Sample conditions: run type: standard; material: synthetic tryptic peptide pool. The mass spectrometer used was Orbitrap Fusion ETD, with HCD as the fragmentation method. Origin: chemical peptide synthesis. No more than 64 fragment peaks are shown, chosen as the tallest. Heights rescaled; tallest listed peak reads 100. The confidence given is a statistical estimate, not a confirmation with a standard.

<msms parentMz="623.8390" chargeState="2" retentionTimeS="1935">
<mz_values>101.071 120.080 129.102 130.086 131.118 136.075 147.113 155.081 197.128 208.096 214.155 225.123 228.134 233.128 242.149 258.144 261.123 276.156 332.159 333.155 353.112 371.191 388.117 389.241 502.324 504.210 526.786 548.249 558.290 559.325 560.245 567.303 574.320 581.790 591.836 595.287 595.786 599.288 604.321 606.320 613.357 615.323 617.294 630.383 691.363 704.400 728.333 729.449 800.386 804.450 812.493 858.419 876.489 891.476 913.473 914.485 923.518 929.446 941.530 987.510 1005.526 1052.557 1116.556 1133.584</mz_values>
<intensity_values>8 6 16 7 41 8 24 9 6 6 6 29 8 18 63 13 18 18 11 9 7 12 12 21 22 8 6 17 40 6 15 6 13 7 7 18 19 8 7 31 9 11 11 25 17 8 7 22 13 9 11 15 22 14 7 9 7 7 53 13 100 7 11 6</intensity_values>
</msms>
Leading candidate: LQEM[Oxidation]VQLLEK
Confidence in the match: confident
Not ruled out: none in contention
Monoisotopic mass: 1245.6639 Da
Bond coverage: 9 of 9
Neutral mass: 1245.663 Da
Termini: one end was not made by the enzyme
Order taken from the database: none
Explained peaks:
101.07	imm(Q)
129.10	y1-18
130.09	y1-17
147.11	y1
214.16	a2
225.12	b2-17
228.13	internal VQ
242.15	b2
258.14	y2-18
276.16	y2
371.19	b3
389.24	y3
502.32	y4
504.21	internal QEM[Oxidation]V
558.29	y9-18^2
567.30	y9^2
591.84	p-64^2
599.29	b5-18
613.36	y5-17
615.32	p-17^2
617.29	b5
630.38	y5
728.33	b6-17
729.45	y6
812.49	y7-64
876.49	y7
941.53	y8-64
987.51	y8-18
1005.53	y8
1116.56	y9-17
1133.58	y9